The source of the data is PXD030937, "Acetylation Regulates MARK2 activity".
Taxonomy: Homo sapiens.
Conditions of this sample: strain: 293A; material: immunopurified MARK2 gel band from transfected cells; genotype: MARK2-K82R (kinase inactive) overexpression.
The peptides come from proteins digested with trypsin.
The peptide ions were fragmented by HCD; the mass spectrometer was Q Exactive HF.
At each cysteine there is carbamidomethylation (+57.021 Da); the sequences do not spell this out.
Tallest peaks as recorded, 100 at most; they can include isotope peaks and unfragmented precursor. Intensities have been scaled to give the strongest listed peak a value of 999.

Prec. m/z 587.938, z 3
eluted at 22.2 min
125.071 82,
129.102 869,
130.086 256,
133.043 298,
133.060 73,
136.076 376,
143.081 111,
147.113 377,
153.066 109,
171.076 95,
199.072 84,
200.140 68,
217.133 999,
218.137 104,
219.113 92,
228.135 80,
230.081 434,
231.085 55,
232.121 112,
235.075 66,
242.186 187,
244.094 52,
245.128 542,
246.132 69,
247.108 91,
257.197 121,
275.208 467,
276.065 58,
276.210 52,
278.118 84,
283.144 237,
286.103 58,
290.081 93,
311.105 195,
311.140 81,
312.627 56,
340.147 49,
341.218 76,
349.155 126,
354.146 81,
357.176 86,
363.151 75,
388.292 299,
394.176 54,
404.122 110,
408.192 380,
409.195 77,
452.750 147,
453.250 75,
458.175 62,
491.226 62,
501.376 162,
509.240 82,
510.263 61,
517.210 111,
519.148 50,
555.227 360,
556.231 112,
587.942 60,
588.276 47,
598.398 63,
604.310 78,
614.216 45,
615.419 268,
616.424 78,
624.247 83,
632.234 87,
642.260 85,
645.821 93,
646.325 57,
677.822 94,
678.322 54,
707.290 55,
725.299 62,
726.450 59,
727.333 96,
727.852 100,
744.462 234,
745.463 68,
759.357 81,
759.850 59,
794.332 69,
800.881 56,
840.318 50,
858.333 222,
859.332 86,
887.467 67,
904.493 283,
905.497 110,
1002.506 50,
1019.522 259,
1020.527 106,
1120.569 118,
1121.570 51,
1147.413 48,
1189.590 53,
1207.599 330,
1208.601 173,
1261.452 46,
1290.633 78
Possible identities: {"PFYM(ox)STDCENLLKK": "strong"}
PTMs: oxidation on M4
Chemical formula: C77H120N18O25S2
Calculated monoisotopic mass: 1760.8113 Da
Matched intensity: 81%
Cleavages seen: 12 of 13
Neutral mass: 1760.792 Da
Peptide ends: one end was not made by the enzyme
Peak annotations:
147.11	y1+
275.21	y2+
388.29	y3+
501.38	y4+
615.42	y5+
744.46	y6+
904.49	y7+
452.75	y7++
1019.52	y8+
510.26	y8++
1120.57	y9+
1207.60	y10+
677.82	y11++
759.36	y12++
245.13	b2+
408.19	b3+
555.23	b4+
642.26	b5+
858.33	b7+
1147.41	b9+
1261.45	b10+
129.10	y1-H2O+
130.09	y1-NH3+
257.20	y2-H2O+
598.40	y5-NH3+
726.45	y6-H2O+
887.47	y7-NH3+
1189.59	y10-H2O+
1290.63	y11-CH4SO+
645.82	y11-CH4SO++
491.23	b4-CH4SO+
624.25	b5-H2O+
725.30	b6-H2O+
794.33	b7-CH4SO+
840.32	b7-H2O+
217.13	a2+
587.94	parent+++
200.14	int NL-CO
228.14	int NL
235.08	int M(ox)S
242.19	int LK
244.09	int EN
276.07	int DC
283.14	int FY-CO
290.08	int CE
311.11	int YM(ox)
311.14	int FY
341.22	int NLL
357.18	int ENL
404.12	int CEN
458.18	int FYM(ox)
517.21	int CENL
519.15	int DCEN
133.04	imm. C(cam)
136.08	imm. Y
218.14	a2+ M+1
246.13	b2+ M+1
276.21	y2+ M+1
409.20	b3+ M+1
453.25	y7++ M+1
556.23	b4+ M+1
588.28	parent+++ M+1
616.42	y5+ M+1
646.33	y11-CH4SO++ M+1
678.32	y11++ M+1
745.46	y6+ M+1
859.33	b7+ M+1
905.50	y7+ M+1
1020.53	y8+ M+1
1121.57	y9+ M+1
1208.60	y10+ M+1